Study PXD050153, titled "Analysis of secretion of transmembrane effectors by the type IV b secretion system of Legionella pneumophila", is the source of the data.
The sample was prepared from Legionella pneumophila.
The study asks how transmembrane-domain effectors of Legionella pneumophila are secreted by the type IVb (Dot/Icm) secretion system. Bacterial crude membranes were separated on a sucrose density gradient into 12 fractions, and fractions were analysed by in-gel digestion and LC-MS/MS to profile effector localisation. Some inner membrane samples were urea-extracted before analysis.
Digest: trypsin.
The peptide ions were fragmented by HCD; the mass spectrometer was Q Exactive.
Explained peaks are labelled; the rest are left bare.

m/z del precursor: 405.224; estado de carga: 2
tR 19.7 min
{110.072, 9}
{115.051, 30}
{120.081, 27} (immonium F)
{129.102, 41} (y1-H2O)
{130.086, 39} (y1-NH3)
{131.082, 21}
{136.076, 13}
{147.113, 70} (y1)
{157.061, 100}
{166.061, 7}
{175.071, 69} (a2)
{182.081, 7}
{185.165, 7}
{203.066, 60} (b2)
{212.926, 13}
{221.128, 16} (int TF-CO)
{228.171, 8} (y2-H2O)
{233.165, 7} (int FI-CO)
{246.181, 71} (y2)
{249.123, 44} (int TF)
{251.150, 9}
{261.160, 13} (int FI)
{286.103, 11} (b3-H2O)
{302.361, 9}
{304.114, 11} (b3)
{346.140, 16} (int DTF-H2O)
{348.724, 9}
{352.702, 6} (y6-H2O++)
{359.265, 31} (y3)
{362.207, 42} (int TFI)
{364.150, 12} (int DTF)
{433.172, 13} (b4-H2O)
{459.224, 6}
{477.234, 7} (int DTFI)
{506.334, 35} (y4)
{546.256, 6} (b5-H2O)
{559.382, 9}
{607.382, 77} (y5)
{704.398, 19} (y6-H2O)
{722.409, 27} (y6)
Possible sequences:
1. SDTFIVK (99%)
Mods: none
Calculated mass: 808.4331 Da
Intensity explained: 76%
Bonds covered: 6 of 6
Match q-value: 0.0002
Cleavage: one end was not made by the enzyme
Residues the ladder does not order: none